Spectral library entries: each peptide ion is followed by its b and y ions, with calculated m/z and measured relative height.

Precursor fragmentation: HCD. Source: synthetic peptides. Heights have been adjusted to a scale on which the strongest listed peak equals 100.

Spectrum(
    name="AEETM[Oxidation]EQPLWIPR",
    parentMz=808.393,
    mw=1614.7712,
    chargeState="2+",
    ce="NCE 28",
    mz_array=np.array([175.12, 201.09, 272.17, 330.13, 385.26, 431.18, 571.34, 578.21, 593.31, 643.83, 684.42, 707.26, 781.47, 835.31, 909.53, 932.37, 1038.57, 1045.45, 1185.61, 1231.53, 1286.66, 1344.61, 1415.70]),
    intensity_array=np.array([6, 15, 87, 6, 72, 6, 22, 6, 2, 5, 4, 8, 100, 15, 22, 1, 23, 6, 10, 9, 7, 6, 3]),
    annotation=["y1", "b2", "y2", "b3", "y3", "b4", "y4", "b5", "y9++", "y10++", "y5", "b6", "y6", "b7", "y7", "b8", "y8", "b9", "y9", "b10", "y10", "b11", "y11"]
)

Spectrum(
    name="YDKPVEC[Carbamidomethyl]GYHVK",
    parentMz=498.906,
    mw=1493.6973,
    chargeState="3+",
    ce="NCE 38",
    mz_array=np.array([147.11, 192.12, 246.18, 273.66, 279.10, 302.16, 382.18, 383.24, 407.19, 504.25, 544.76, 546.30, 603.31, 608.81, 666.32, 732.36, 763.36, 892.40, 949.41, 991.47, 1088.52]),
    intensity_array=np.array([66, 3, 49, 2, 21, 8, 19, 93, 9, 10, 61, 21, 93, 11, 4, 11, 96, 100, 10, 49, 94]),
    annotation=["y1", "y3++", "y2", "y4++", "b2", "b5++", "y6++", "y3", "b3", "b4", "y9++", "y4", "b5", "y10++", "y11++", "b6", "y6", "y7", "b8", "y8", "y9"]
)

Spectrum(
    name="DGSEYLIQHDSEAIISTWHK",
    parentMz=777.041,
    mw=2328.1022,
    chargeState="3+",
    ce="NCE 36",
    mz_array=np.array([147.11, 173.06, 260.09, 284.17, 389.13, 470.25, 552.19, 571.30, 658.33, 665.28, 712.35, 771.41, 884.50, 889.47, 955.54, 971.00, 1084.58, 1171.61, 1286.64, 1423.70, 1445.62]),
    intensity_array=np.array([32, 42, 39, 84, 20, 40, 8, 25, 100, 13, 33, 79, 28, 15, 19, 5, 5, 18, 18, 8, 20]),
    annotation=["y1", "b2", "b3", "y2", "b4", "y3", "b5", "y4", "y5", "b6", "y12++", "y6", "y7", "y15++", "y8", "y16++", "y9", "y10", "y11", "y12", "b13"]
)

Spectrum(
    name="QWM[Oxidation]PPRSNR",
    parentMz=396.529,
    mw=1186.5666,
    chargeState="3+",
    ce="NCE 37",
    mz_array=np.array([175.12, 266.65, 289.16, 315.18, 363.70, 376.19, 437.22, 530.26, 629.35, 726.40]),
    intensity_array=np.array([22, 3, 2, 25, 100, 14, 10, 2, 5, 2]),
    annotation=["y1", "y4++", "y2", "y5++", "y6++", "y3", "y7++", "y8++", "y5", "y6"]
)

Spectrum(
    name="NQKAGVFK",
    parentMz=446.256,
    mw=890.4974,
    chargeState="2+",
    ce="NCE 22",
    mz_array=np.array([147.11, 243.11, 294.18, 325.21, 371.20, 389.23, 442.24, 450.27, 521.31, 598.33, 649.40, 745.40, 777.46]),
    intensity_array=np.array([27, 66, 23, 3, 3, 28, 9, 17, 55, 15, 100, 17, 6]),
    annotation=["y1", "b2", "y2", "y6++", "b3", "y7++", "b4", "y4", "y5", "b6", "y6", "b7", "y7"]
)

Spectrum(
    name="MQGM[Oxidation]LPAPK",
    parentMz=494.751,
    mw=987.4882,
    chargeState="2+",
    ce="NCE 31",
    mz_array=np.array([147.11, 244.17, 260.11, 315.20, 317.13, 412.26, 429.23, 464.16, 525.34, 577.25, 672.37, 729.40, 745.34, 857.45]),
    intensity_array=np.array([5, 39, 28, 5, 4, 39, 6, 3, 11, 3, 5, 100, 3, 19]),
    annotation=["y1", "y2", "b2", "y3", "b3", "y4", "y8++", "b4", "y5", "b5", "y6", "y7", "b7", "y8"]
)

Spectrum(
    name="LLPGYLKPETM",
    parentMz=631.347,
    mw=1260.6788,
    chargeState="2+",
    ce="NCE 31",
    mz_array=np.array([150.06, 227.18, 251.11, 477.20, 518.26, 574.80, 605.30, 718.38, 881.44, 938.47, 1035.52]),
    intensity_array=np.array([6, 7, 5, 12, 100, 2, 7, 5, 5, 10, 11]),
    annotation=["y1", "b2", "y2", "y4", "y9++", "y10++", "y5", "y6", "y7", "y8", "y9"]
)

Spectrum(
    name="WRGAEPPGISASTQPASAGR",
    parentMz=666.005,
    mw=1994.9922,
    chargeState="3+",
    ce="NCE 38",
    mz_array=np.array([175.12, 232.14, 279.65, 303.18, 343.19, 349.17, 390.21, 397.70, 426.21, 461.25, 471.25, 482.75, 526.27, 558.30, 600.29, 686.36, 697.34, 787.41, 851.42, 874.44, 945.47, 964.50, 1032.51, 1051.53]),
    intensity_array=np.array([18, 2, 6, 2, 2, 11, 8, 5, 11, 10, 5, 7, 7, 100, 46, 16, 15, 16, 52, 25, 13, 10, 14, 2]),
    annotation=["y1", "y2", "y6++", "y3", "b2", "b6++", "y4", "b7++", "b8++", "y5", "b4", "b9++", "b10++", "y6", "b5", "y7", "b6", "y8", "b8", "y9", "y10", "b9", "y11", "b10"]
)

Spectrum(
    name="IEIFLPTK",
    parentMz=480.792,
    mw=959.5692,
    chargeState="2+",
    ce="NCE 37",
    mz_array=np.array([147.11, 243.13, 248.16, 345.21, 356.22, 458.30, 605.37, 718.45, 847.49]),
    intensity_array=np.array([12, 37, 15, 100, 2, 16, 8, 10, 6]),
    annotation=["y1", "b2", "y2", "y3", "b3", "y4", "y5", "y6", "y7"]
)

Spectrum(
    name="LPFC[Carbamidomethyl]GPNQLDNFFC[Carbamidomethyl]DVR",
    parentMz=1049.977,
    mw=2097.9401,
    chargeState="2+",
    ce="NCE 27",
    mz_array=np.array([175.12, 211.14, 274.19, 358.21, 389.21, 518.24, 549.24, 575.26, 696.31, 762.85, 786.36, 791.36, 843.38, 871.37, 914.42, 944.91, 957.42, 993.44, 1072.45, 1142.53, 1185.54, 1313.59, 1524.69, 1581.71, 1741.74, 1825.77, 1888.81]),
    intensity_array=np.array([14, 13, 43, 13, 10, 14, 14, 15, 14, 13, 4, 5, 14, 36, 15, 22, 39, 100, 31, 17, 27, 10, 27, 37, 12, 10, 12]),
    annotation=["y1", "b2", "y2", "b3", "y3", "b4", "y4", "b5", "y5", "y12++", "b7", "y13++", "y6", "y14++", "b8", "y15++", "y7", "y16++", "y8", "b10", "y9", "y10", "y12", "y13", "y14", "b15", "y15"]
)

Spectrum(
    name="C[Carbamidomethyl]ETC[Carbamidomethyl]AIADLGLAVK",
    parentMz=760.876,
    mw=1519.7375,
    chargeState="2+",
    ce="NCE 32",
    mz_array=np.array([147.11, 246.18, 290.08, 317.22, 391.13, 430.30, 487.32, 551.16, 600.41, 622.20, 715.43, 735.28, 786.47, 899.56, 970.59, 1130.62, 1231.67, 1360.71]),
    intensity_array=np.array([26, 13, 85, 28, 55, 11, 35, 4, 43, 12, 28, 4, 100, 65, 58, 47, 62, 3]),
    annotation=["y1", "y2", "b2", "y3", "b3", "y4", "y5", "b4", "y6", "b5", "y7", "b6", "y8", "y9", "y10", "y11", "y12", "y13"]
)